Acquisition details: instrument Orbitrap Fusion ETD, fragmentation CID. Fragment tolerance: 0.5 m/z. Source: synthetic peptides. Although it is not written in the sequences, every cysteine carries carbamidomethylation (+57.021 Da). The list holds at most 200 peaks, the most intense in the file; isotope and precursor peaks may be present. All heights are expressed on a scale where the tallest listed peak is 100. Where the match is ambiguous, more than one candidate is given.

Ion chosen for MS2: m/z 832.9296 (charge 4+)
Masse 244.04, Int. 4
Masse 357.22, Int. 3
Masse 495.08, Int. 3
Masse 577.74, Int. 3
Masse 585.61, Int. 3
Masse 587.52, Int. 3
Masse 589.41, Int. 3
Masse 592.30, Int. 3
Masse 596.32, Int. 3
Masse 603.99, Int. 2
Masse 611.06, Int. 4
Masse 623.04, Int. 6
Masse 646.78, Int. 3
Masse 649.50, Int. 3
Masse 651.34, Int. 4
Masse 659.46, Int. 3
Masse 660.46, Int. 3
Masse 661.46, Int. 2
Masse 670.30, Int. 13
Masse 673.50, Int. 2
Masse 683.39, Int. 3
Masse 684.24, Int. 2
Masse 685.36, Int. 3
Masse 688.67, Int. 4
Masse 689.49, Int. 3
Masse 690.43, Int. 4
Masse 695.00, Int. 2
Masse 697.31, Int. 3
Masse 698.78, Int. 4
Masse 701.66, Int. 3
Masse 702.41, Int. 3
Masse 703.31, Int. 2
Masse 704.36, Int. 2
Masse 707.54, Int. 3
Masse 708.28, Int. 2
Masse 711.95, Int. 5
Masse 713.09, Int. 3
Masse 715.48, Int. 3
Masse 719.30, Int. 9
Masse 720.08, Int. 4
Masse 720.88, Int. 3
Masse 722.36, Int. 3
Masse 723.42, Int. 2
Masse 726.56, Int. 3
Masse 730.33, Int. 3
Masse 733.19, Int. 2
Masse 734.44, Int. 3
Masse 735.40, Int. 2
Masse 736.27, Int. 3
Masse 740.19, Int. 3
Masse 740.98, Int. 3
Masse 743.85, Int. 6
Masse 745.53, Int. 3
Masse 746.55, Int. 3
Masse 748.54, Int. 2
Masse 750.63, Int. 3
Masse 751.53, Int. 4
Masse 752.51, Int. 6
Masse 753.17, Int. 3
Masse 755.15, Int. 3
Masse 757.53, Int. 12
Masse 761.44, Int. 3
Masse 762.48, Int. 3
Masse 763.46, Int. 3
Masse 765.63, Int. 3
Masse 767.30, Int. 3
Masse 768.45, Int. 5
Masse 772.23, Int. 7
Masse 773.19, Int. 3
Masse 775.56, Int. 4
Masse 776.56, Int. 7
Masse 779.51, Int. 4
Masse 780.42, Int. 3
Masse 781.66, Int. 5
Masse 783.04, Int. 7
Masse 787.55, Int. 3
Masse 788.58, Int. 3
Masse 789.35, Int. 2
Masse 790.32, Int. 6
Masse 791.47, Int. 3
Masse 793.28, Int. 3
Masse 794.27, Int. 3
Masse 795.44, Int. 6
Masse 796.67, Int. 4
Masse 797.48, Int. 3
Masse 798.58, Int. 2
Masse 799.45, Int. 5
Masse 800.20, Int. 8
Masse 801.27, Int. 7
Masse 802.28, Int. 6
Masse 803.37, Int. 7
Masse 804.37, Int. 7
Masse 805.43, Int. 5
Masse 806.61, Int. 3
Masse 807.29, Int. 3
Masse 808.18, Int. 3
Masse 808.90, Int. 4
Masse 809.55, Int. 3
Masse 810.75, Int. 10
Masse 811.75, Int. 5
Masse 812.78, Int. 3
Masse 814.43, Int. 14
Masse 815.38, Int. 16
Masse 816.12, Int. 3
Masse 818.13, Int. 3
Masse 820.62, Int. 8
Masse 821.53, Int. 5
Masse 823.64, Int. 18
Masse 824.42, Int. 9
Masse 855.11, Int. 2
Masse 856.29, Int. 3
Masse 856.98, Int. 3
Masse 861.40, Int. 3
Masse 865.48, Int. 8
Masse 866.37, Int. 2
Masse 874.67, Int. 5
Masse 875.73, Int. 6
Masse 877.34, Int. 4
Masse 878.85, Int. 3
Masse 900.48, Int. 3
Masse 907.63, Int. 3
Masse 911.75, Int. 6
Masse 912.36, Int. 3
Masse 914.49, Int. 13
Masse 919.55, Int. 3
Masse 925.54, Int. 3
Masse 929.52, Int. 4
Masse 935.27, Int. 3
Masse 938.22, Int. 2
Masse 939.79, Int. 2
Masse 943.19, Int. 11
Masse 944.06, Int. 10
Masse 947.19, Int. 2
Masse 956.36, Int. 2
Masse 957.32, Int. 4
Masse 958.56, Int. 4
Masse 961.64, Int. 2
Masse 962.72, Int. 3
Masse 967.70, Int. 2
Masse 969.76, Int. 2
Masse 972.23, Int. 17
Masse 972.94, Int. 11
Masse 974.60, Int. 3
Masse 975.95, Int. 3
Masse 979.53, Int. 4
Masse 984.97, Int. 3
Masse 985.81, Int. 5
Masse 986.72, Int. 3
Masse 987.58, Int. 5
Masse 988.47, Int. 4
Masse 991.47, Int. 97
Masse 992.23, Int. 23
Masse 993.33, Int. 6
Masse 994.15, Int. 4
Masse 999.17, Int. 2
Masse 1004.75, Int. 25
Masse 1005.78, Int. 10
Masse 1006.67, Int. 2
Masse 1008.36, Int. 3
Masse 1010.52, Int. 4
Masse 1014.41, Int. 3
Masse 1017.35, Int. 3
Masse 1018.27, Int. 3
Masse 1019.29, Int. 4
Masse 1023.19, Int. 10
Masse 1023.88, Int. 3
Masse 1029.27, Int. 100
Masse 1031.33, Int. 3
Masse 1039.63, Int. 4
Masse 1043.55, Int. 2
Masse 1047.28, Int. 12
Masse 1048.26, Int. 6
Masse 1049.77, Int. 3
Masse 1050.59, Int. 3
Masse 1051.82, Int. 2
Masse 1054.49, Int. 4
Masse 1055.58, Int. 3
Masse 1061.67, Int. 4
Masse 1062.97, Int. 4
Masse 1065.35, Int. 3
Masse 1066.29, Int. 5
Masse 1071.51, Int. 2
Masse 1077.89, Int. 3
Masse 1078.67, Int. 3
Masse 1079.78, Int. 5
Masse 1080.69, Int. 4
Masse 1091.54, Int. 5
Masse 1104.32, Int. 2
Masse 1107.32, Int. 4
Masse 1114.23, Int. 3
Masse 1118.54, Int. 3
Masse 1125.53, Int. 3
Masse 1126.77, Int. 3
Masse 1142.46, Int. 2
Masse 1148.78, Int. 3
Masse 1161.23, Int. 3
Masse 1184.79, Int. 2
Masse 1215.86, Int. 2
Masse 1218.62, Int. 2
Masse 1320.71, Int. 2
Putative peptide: DQLGSSFYSHLPELHIFQIKGEIGNQLEK via the M+1 peak, fairly high
Modified residues: none; Elemental formula: C151H231N39O46; Calculated mass: 3326.6935 Da; Intensity explained: 28%; Bonds covered: 8 of 28
Ion assignments:
1029.27	y27(3+)
991.47	y26(3+)
972.23	y25(3+)
914.49	y23(3+)
670.30	y6-18
1047.28	y18(2+)
943.19	y24(3+)
810.75	y21(3+)
800.20	y14-18(2+) or b21(3+)
987.58	y9
988.47	y9 M+1
357.22	b3